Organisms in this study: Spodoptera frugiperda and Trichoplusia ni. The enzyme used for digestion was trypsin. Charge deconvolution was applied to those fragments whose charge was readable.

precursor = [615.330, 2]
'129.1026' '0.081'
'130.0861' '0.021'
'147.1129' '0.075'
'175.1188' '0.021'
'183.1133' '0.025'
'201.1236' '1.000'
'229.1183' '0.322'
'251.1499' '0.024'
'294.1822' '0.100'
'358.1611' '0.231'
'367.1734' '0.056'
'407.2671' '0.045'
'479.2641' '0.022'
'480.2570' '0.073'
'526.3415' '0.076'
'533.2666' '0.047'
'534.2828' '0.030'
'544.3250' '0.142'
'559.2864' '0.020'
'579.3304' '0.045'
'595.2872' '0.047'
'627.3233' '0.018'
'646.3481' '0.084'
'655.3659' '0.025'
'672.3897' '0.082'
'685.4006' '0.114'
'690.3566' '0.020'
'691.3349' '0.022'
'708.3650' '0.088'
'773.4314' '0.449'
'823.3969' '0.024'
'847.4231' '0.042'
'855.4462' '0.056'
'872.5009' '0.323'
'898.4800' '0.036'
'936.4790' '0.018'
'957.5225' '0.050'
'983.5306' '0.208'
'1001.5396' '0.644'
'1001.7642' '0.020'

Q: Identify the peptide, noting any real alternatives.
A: DIEVTQHLFK
Estimated probability: 99%

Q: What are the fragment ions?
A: 201.1236 a2, 1001.5396 y8, 773.4314 y6, 872.5009 y7, 229.1183 b2, 358.1611 b3, 983.5306 y8-H2O, 544.3250 y4, 294.1822 y2, 672.3897 y5, 129.1026 y1-H2O, 147.1129 y1, 480.2570 int TQHL, 367.1734 int TQH, 407.2671 y3, 251.1499 int HL, 823.3969 b7, 130.0861 y1-NH3, 936.4790 b8